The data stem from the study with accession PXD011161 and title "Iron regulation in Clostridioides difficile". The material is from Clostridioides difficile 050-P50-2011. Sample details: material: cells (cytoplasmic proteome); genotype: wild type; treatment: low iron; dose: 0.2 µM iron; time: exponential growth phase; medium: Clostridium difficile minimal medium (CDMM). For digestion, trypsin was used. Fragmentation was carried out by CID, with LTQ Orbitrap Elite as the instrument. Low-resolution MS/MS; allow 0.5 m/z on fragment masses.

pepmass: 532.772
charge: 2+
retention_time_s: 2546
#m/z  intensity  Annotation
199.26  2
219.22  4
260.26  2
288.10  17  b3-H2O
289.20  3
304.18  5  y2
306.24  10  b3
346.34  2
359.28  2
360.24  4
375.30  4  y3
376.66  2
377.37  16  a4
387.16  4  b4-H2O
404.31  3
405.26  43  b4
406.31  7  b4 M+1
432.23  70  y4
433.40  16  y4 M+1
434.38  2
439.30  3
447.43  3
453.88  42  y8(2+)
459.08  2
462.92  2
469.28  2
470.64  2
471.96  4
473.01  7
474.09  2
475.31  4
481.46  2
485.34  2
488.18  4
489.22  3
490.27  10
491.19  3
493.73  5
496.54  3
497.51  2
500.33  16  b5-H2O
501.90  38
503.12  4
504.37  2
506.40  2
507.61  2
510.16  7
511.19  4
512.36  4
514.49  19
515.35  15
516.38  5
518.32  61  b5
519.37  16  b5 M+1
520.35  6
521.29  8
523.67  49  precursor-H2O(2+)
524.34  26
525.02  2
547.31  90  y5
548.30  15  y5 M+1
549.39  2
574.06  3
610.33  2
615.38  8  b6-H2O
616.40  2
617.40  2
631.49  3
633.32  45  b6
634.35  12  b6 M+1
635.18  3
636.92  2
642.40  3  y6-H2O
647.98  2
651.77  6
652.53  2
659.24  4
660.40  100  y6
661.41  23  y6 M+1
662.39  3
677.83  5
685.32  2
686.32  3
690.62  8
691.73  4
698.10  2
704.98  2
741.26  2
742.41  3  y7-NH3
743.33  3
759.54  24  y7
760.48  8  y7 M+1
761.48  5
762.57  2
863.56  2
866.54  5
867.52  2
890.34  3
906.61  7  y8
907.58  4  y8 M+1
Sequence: GTFVIN[Deamidated]GAER
Certainty: very strong
Competing matches: n/a
Molecular formula: C46H73N13O16 | Explained intensity: 69% | Bond coverage: 7 of 9 | Protein: DNA-directed RNA polymerase subunit beta (rpoB, Q18CF1) | Residues: 122-131 | Species: Clostridioides difficile